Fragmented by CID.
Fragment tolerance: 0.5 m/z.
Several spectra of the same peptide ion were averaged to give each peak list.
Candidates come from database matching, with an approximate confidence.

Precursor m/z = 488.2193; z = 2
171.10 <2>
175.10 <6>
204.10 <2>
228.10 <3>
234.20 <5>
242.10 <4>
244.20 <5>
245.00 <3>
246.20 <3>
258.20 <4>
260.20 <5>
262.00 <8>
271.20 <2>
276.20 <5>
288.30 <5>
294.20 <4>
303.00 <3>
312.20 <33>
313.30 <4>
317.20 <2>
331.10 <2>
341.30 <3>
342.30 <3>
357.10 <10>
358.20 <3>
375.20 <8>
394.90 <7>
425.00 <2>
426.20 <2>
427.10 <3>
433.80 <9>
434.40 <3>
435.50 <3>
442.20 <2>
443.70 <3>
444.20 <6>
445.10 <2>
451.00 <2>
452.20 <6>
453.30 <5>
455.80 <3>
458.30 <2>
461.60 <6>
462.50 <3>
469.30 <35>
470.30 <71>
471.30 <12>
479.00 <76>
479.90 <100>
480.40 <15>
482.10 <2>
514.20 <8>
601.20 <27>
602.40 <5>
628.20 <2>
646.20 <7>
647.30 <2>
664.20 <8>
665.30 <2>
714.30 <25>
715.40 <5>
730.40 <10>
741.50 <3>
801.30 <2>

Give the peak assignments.
y1 175.10, b2 262.00, y2 312.20, b3-H2O 357.10, b3-H2O iso1 358.20, b3 375.20, y3 427.10, b4-H2O 444.20, b4-H2O iso1 445.10, prec-H2O^2 479.00, y4 514.20, y5 601.20, b6-H2O 646.20, b6-H2O iso1 647.30, b6 664.20, b6 iso1 665.30, y6 714.30, y6 iso1 715.40, b7 801.30

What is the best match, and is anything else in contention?
C[Carbamidomethyl]TLSSDHR
Chance of being right: 0.99

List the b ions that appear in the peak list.
b2, b3, b6 and b7.

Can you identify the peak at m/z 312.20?
The identity of the m/z 312.20 peak is y2: the last 2 residues (HR), charge 1+.